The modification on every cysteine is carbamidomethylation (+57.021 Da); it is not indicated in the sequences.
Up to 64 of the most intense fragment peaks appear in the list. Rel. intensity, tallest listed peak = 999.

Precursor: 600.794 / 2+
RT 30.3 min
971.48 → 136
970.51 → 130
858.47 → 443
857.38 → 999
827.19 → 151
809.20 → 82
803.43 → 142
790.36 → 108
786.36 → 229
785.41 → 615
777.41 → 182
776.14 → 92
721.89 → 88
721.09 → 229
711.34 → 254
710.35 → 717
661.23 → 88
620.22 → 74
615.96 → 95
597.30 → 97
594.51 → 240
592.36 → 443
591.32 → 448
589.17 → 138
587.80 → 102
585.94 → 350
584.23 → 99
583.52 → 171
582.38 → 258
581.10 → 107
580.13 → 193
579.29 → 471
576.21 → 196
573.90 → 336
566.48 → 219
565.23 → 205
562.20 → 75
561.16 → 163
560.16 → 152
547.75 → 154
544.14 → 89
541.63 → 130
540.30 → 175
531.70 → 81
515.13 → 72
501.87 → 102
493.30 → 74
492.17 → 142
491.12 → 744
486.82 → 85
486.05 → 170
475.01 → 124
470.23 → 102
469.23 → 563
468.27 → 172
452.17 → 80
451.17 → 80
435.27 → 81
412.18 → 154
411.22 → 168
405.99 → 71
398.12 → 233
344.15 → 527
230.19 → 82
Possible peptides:
1. DDIFIGEYTK	very high, 99%
Matched intensity: 37%
Bonds covered: 6 of 9
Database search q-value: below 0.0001
Neutral mass: 1199.573 Da
Explained peaks: b3 = 344.15; y3 = 411.22; b4 = 491.12; b4 M+1 = 492.17; y4 = 540.30; p-H2O 2+ = 591.32; y5 = 597.30; b6 = 661.23; y6 = 710.35; y6 M+1 = 711.34; b7 = 790.36; y7 = 857.38; y7 M+1 = 858.47; y8 = 970.51

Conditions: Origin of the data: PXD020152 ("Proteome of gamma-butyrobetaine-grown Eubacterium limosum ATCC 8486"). This one is from Eubacterium limosum. Sample conditions: strain: ATCC 8486; genome: CP019962.1; material: cells; treatment: gamma-butyrobetaine as growth substrate; dose: 50 mM; medium: defined anaerobic low salt medium. The protease used was trypsin. Measured on Orbitrap Fusion. The fragment scans are low resolution (about ±0.5 m/z).